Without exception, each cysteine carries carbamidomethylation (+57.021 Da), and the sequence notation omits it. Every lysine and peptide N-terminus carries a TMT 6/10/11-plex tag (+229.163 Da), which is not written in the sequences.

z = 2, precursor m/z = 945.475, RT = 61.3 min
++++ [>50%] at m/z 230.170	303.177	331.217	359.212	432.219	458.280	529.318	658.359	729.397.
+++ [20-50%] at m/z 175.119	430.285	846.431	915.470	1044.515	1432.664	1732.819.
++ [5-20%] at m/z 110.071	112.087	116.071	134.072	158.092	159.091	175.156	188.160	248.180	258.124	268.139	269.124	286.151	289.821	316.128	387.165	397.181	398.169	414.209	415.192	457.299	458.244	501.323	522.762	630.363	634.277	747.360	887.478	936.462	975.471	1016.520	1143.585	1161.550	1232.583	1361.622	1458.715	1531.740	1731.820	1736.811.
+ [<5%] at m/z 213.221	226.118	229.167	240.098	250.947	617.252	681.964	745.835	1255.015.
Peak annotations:
359.212: b1
230.170: whole tag
303.177: y2
729.397: b5
658.359: b4
432.219: y3
331.217: a1
458.280: b2
529.318: b3
175.119: y1
1044.515: b7
430.285: a2
846.431: y7
915.470: b6
1432.664: y12
159.091: W immonium
630.363: a4
1232.583: y10
158.092: y1-NH3
1531.740: y13
1161.550: y9
1143.585: b8
887.478: a6
286.151: y2-NH3
316.128: internal-WE
747.360: y6
1361.622: y11
414.209: y3-H2O
415.192: y3-NH3
501.323: a3
387.165: internal-EAW
975.471: y8
112.087: R-NH3 immonium
258.124: internal-AW
634.277: y5
1458.715: b11
936.462: prec-H2O^2
1016.520: a7
617.252: y5-NH3
Top candidate: EVAEAWEVLSDEQR
Match confidence: 99%
PTMs: only the fixed ones; Calculated monoisotopic mass: 1888.9370 Da; Intensity explained: 87%; Backbone bonds with an ion: 12 of 13; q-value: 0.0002

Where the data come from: The enzyme used for digestion was trypsin.